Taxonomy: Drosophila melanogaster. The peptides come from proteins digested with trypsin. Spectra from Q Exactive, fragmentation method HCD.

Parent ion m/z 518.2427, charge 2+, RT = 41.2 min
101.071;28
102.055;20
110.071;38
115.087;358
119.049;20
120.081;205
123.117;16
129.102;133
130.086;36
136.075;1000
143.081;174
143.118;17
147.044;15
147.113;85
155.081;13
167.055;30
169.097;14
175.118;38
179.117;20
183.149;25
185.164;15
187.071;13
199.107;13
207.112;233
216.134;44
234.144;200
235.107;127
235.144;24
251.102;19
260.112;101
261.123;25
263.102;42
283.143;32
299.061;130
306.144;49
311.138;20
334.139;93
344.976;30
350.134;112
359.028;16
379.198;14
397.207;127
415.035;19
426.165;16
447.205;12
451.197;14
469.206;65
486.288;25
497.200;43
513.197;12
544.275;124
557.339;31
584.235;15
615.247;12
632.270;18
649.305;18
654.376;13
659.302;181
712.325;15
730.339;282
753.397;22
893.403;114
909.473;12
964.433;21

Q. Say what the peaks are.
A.
mz,ion
147.113,y1
234.144,y2
397.207,y3
544.275,y4
659.302,y5
730.339,y6
893.403,y7
447.205,y7++
964.433,y8
143.081,b2
306.144,b3
129.102,y1-H2O
130.086,y1-NH3
216.134,y2-H2O
379.198,y3-H2O
712.325,y6-H2O
115.087,a2
187.071,AD internal
207.112,AY-CO internal
235.107,AY internal
251.102,YS internal
263.102,DF internal
283.143,FY-CO internal
311.138,FY internal
334.139,ADF internal
350.134,YAD internal
426.165,DFY internal
497.200,YADF internal
513.197,DFYS internal
120.081,immonium F
136.075,immonium Y

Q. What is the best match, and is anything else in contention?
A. AAYADFYSK
Confidence: 99%
Alternative assignments: none found

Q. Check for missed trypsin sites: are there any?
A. No, none.

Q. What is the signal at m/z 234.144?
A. At m/z 234.144: y2, corresponding to the last 2 residues (SK), charge 1+.

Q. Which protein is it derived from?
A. Cyclope, isoform A (cype, Q9VMS1), residues 50 to 58.

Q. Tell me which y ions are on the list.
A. y1, y2, y3, y4, y5, y6, y7 and y8.